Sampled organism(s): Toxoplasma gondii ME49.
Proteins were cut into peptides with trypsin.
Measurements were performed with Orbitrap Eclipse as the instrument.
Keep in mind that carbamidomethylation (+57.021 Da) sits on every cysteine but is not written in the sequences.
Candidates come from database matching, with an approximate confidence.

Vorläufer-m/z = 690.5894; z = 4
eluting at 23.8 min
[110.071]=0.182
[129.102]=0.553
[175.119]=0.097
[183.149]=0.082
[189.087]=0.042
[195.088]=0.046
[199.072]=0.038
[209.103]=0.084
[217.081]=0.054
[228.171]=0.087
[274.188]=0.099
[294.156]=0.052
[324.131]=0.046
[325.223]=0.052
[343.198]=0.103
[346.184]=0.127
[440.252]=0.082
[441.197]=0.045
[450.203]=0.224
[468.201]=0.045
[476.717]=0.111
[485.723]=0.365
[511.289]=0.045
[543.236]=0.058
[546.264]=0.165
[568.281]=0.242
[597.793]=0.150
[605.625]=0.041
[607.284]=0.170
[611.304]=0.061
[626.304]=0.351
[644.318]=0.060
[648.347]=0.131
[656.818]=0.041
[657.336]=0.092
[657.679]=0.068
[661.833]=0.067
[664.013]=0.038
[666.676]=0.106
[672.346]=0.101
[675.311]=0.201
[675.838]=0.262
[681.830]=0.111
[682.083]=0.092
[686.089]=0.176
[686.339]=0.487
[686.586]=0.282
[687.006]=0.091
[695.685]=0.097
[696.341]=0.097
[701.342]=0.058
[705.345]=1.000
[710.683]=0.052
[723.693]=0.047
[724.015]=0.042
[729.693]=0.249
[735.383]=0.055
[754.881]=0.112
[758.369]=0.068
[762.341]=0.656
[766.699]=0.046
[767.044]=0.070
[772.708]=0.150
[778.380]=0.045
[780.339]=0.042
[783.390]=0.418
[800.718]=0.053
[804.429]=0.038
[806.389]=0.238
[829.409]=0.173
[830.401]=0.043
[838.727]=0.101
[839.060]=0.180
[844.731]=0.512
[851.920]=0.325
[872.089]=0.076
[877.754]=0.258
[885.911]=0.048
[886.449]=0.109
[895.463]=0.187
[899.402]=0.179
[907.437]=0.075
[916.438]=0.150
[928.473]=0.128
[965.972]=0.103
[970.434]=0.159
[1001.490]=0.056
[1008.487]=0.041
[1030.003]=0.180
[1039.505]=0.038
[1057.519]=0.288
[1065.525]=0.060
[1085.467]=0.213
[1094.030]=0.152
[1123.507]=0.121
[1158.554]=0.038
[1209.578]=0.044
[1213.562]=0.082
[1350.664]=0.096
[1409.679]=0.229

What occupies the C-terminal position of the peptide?
Arginine, R.

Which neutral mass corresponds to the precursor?
The calculation (m/z − 1.00728) × 4 returns 2758.328 Da.

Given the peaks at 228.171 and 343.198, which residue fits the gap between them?
That is a gap of 115.027, so it matches aspartate (D) (residue mass 115.027).

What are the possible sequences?
KVDTEGAGAVEHGVPVKDAHSEAEGNR [99%]

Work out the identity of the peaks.
  175.12 y1
  346.18 y3
  546.26 y5
  675.31 y6
  762.34 y7
  899.40 y8
  450.20 y8^2+
  970.43 y9
  485.72 y9^2+
  1085.47 y10
  543.24 y10^2+
  1213.56 y11
  607.28 y11^2+
  656.82 y12^2+
  1409.68 y13
  705.35 y13^2+
  754.88 y14^2+
  783.39 y15^2+
  851.92 y16^2+
  568.28 y16^3+
  916.44 y17^2+
  965.97 y18^2+
  644.32 y18^3+
  1001.49 y19^2+
  1030.00 y20^2+
  687.01 y20^3+
  1065.53 y21^2+
  710.68 y21^3+
  1094.03 y22^2+
  729.69 y22^3+
  1158.55 y23^2+
  772.71 y23^3+
  806.39 y24^3+
  844.73 y25^3+
  877.75 y26^3+
  228.17 b2
  343.20 b3
  701.34 b7
  758.37 b8
  829.41 b9
  928.47 b10
  1057.52 b11
  597.79 b12^2+
  626.30 b13^2+
  1350.66 b14
  675.84 b14^2+
  895.46 b18^2+
  666.68 b20^3+
  695.69 b21^3+
  441.20 y8-18^2+
  476.72 y9-18^2+
  696.34 y13-18^2+
  907.44 y17-18^2+
  1039.51 b11-18
  886.45 b18-18^2+
  686.09 precursor-18^4+
  686.34 precursor-17^4+
  189.09 internal-DT-28
  195.09 internal-HG
  199.07 internal-DT-18
  209.10 internal-AH
  217.08 internal-DT
  294.16 internal-HGV
  324.13 internal-EHG
  325.22 internal-PVK
  440.25 internal-PVKD
  511.29 internal-PVKDA
  648.35 internal-PVKDAH
  110.07 immonium H
  686.59 precursor-17^4+ isotope

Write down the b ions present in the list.
b2, b3, b7, b8, b9, b10, b11, b12, b13, b14, b18, b20 and b21.